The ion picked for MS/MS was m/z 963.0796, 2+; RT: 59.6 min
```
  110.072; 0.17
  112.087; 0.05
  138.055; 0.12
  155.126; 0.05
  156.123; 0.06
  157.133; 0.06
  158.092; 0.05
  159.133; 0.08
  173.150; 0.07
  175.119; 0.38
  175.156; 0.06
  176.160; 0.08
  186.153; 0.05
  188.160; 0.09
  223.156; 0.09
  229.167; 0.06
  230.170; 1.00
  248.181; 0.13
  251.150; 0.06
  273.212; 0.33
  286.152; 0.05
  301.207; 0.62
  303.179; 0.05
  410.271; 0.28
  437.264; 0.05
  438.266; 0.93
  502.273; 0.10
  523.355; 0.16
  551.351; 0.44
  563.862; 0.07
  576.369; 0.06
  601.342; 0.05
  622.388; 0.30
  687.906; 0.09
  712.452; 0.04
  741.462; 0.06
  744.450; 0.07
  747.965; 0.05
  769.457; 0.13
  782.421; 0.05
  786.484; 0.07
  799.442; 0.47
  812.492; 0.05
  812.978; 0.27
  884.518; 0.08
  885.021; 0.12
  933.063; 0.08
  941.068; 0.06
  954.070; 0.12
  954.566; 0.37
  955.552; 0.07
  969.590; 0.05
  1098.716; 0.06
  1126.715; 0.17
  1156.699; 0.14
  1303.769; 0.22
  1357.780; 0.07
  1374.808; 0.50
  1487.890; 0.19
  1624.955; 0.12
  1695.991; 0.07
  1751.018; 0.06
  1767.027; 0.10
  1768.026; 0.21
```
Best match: [TMT6plex]-AHIAFK[TMT6plex]PTVAQQR, probability 99%
Mods: a TMT 6/10/11-plex tag on the N-terminus and a TMT 6/10/11-plex tag on K6
Mass error: +1.8 ppm
Explained intensity: 81%
Bond coverage: 11 of 12
Source protein: Inter-alpha-trypsin inhibitor heavy chain 2 (ITIH2, A0AAA9RW75)
Observed mass: 1924.145 Da
What each peak is: 230.17 [whole tag], 438.27 [b2], 301.21 [b1], 1374.81 [y10], 799.44 [y7], 551.35 [b3], 175.12 [y1], 954.57 [p-NH3++], 273.21 [a1], 622.39 [b4], 410.27 [a2], 812.98 [y12++], 1303.77 [y9], 1487.89 [y11], 110.07 [Imm-H], 1126.72 [b6], 523.36 [a3], 1156.70 [y8], 769.46 [b5], 1624.96 [y12], 954.07 [p-H2O++], 502.27 [y4], 223.16 [internal-HI-CO], 687.91 [y10++], 744.45 [y11++], 563.86 [b6++], 1357.78 [y10-NH3], 576.37 [internal-AFK[TMT6plex]], 251.15 [internal-HI], 1098.72 [a6], 741.46 [a5], 303.18 [y2], 782.42 [y7-NH3], 286.15 [y2-NH3], 747.97 [b10++], 158.09 [y1-NH3], 112.09 [Imm-R-NH3], 601.34 [y5], 712.45 [b9++]

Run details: The sample was taken from Bos taurus. Naturally occurring bovine mastitis was studied by quantifying milk and serum proteome changes in healthy cows, cows with subclinical mastitis and cows with clinical mastitis. Samples from individual cows were TMT sixplex labelled together with a pooled internal standard and analysed by shotgun LC-MS/MS; these runs are the serum sets. Sample conditions: material: serum. The peptides come from proteins digested with trypsin. The mass spectrometer used for acquisition was Q Exactive.